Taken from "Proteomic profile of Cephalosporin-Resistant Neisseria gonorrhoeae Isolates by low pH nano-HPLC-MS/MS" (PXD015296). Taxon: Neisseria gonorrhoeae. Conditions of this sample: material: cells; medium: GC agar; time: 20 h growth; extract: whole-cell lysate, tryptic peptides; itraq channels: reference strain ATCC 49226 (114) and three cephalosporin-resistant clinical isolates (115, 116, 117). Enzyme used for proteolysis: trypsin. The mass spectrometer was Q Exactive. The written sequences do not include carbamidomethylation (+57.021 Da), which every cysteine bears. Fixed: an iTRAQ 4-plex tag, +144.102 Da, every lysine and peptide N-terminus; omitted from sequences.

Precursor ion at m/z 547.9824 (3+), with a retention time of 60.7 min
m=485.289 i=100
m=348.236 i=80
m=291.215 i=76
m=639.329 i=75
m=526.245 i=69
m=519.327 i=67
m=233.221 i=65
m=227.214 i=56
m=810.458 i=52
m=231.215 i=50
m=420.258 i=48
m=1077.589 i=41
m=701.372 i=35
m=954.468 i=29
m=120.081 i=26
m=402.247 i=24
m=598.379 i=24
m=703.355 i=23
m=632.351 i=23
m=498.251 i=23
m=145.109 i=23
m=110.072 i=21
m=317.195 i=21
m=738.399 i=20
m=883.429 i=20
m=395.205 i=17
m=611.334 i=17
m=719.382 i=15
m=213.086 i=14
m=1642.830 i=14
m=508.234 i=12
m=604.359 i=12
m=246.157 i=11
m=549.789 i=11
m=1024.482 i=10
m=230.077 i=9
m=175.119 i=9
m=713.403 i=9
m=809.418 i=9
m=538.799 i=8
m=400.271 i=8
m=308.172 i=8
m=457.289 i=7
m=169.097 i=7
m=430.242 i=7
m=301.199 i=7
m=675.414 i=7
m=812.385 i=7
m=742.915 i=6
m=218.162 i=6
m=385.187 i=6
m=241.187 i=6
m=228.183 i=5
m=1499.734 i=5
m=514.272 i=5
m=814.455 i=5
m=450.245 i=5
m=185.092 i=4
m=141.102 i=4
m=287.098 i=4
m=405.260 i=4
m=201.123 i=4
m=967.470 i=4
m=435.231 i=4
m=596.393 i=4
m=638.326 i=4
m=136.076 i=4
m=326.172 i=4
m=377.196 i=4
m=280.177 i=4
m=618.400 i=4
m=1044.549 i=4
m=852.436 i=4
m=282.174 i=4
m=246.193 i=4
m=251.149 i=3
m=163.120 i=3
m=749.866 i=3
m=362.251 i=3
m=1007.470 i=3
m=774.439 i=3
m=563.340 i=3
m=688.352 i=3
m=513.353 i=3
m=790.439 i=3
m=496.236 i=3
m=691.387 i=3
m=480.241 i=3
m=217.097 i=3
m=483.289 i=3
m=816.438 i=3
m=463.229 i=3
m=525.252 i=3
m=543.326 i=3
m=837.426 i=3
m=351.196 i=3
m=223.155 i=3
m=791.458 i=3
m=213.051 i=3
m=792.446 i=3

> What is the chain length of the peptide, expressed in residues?
Residues: 13.

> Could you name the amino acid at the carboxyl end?
Lysine (K)

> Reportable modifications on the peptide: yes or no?
None.

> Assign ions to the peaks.
485.29  b(4)
348.24  y(2)
291.22  y(1)
810.46  y(6)
701.37  b(6)-H2O
120.08  immonium F
598.38  y(4)
632.35  b(5)
145.11  tag ion
110.07  immonium H
317.20  b(2)
719.38  b(6)
604.36  a(5)
246.16  b(1)
713.40  y(5)
308.17  internal LHG
457.29  a(4)
218.16  a(1)
814.46  b(7)-H2O
326.17  internal LPD
1044.55  b(9)
691.39  a(6)
463.23  internal PDLH
792.45  y(6)-H2O

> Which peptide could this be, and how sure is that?
- TAPAFSLPDLHGK (prob. 90%)

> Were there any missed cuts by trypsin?
No missed sites.

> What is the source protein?
Thioredoxin (resA_3, A0A1D3HJQ5), residues 27 to 39.

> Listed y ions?
y1, y2, y4, y5 and y6.